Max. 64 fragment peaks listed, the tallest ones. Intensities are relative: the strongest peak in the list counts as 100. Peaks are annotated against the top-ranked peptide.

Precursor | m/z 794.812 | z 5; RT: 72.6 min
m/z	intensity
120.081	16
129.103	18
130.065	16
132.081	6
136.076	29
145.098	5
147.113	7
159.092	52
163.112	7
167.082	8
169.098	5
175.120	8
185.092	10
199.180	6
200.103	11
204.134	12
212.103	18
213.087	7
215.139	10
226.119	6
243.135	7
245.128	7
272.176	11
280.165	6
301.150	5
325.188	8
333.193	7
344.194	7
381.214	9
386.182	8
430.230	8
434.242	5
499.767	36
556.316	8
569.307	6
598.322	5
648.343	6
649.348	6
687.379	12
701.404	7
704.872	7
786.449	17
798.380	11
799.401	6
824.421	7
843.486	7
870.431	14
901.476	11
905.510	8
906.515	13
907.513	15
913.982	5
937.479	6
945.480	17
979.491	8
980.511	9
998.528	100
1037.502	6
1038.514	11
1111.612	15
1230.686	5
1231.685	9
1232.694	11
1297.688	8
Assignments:
ion	m/z
F immonium	120.081
y1-H2O	129.103
Y immonium	136.076
y1	147.113
W immonium	159.092
int(PS-H2O)	167.082
int(PS)	185.092
int(AQ)	200.103
y2	204.134
int(PD)	213.087
int(LT)	215.139
b2-NH3	226.119
int(LE)	243.135
int(PF)	245.128
int(TAQ)	301.150
b3	344.194
int(AQW)	386.182
y4	430.230
y9++	499.767
y5-NH3	569.307
int(PSLTAQ)	598.322
y11++	649.348
y6	687.379
b6	701.404
y12-NH3++	704.872
y7	786.449
b14++	824.421
y8	901.476
b16++	945.480
b8	979.491
y9-H2O	980.511
y9	998.528
b17++	1038.514
y10	1111.612
y11	1297.688
Potential peptides: {"KNTPFLYDLVM(ox)THALEWPSLTAQWLPDVTRPEGK": "fairly high, 90%"}
Mods: oxidation on M11; Monoisotopic mass: 3969.0135 Da; Explained intensity: 67%; Backbone bonds with an ion: 15 of 33; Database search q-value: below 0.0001; Protein: Histone-binding protein RBBP4 (RBBP4, Q09028); Location: 26-59

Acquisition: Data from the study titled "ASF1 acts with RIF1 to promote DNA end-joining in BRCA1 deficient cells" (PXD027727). The sample under study is from Homo sapiens. Sample conditions: strain: HEK293T; material: cells; genotype: overexpression of SFB-tagged ASF1A; treatment: bait: SFB-ASF1A; extract: tandem affinity purification. Enzyme: trypsin. The instrument was Q Exactive HF, and the fragmentation method was HCD.